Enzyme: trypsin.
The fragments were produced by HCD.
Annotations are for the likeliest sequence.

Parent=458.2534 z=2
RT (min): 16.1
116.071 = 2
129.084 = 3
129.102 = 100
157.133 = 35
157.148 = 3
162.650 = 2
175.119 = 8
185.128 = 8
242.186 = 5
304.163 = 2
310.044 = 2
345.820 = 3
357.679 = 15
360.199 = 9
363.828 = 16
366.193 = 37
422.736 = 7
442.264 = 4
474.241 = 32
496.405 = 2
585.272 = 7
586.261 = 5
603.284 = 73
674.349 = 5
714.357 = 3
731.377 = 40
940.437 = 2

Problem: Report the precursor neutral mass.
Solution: That works out to 914.492 Da: (m/z − 1.00728) × 2.

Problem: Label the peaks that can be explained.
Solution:
  157.133 a2
  175.119 y1
  185.128 b2
  357.679 y8-NH3++
  360.199 y4
  366.193 y8++
  442.264 b4
  474.241 y6
  585.272 y7-H2O
  586.261 y7-NH3
  603.284 y7
  714.357 y8-NH3
  731.377 y8

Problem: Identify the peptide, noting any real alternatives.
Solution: LAKEGGGAGR - 0.98

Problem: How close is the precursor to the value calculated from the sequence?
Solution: The m/z calculates to 458.2540, so the error is -1.2 ppm.

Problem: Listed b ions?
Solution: b2 and b4.

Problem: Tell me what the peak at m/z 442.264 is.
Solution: m/z 442.264 represents b4, namely the first 4 residues (LAKE), charge 1+.